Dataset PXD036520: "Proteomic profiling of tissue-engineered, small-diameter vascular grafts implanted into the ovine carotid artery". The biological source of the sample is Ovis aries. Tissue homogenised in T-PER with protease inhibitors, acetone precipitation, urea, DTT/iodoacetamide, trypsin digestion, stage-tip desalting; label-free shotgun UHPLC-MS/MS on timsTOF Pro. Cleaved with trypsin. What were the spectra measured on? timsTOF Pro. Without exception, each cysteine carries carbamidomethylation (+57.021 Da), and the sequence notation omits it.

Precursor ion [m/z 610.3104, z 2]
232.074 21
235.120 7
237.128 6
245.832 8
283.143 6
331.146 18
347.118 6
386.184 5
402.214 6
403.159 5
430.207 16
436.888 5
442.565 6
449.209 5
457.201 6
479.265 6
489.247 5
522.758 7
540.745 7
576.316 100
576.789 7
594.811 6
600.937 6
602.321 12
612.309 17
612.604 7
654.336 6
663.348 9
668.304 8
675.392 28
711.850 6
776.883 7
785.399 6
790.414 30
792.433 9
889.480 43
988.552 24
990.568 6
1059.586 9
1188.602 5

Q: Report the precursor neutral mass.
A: 1218.606 Da, which is the difference m/z − 1.00728 multiplied by 2.

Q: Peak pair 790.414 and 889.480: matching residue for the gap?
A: The step is 99.066; valine (V) has residue mass 99.068 and matches it.

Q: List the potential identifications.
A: CAVVDVPFGGAK
Estimated confidence: 0.99

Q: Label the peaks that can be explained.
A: 232.074: b2 | 331.146: b3 | 430.207: b4 | 479.265: y5 | 576.316: y6 | 675.392: y7 | 790.414: y8 | 889.480: y9 | 988.552: y10 | 1059.586: y11

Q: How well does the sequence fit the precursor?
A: The calculated value is m/z 610.3106, and the resulting error is -0.4 ppm.